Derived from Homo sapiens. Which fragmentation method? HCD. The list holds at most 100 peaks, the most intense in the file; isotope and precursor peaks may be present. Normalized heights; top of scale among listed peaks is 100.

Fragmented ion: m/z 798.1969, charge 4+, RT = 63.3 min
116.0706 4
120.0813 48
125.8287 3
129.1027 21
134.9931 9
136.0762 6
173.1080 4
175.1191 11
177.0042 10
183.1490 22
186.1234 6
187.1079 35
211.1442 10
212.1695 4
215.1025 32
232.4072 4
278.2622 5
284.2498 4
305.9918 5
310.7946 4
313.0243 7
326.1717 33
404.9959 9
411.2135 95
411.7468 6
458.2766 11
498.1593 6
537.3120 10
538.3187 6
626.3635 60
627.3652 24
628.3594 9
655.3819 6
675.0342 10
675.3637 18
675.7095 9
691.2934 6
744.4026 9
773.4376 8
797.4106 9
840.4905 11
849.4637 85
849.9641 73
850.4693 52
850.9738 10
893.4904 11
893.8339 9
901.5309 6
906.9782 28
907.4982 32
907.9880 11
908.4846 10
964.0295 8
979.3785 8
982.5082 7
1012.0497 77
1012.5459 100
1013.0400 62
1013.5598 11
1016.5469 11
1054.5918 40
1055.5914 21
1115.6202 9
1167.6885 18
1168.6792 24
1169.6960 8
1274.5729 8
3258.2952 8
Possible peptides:
#1 N[+0.9840]VLGKPPLSFLPLDPLGSDLVDKFPAPSVR | 0.90
Modifications: deamidation on N1
Matched intensity: 69%
Bonds covered: 13 of 29
Protein match: Cytoplasmic polyadenylation element-binding protein 1 (CPEB1, Q9BZB8)
Neutral mass: 3188.758 Da
Marked peaks:
y1+	175.12
y4+	458.28
y6+	626.36
y7+	773.44
y8+	901.53
y9+	1016.55
y10+	1115.62
y14++	744.40
y16++	849.46
y17++	906.98
y19++	1012.05
y19+++	675.03
b2+	215.10
b10+	1054.59
b11+	1167.69
a2+	187.11
internal PL-CO	183.15
internal GK	186.12
internal PL	211.14
internal PLD	326.17
internal PPLSFL	655.38
imm(F)	120.08
y6+ M+1	627.37
y19+++ M+1	675.36
y16++ M+1	849.96
y16++ M+2	850.47
y16++ M+3	850.97
y19++ M+1	1012.55
y19++ M+2	1013.04
b10+ M+1	1055.59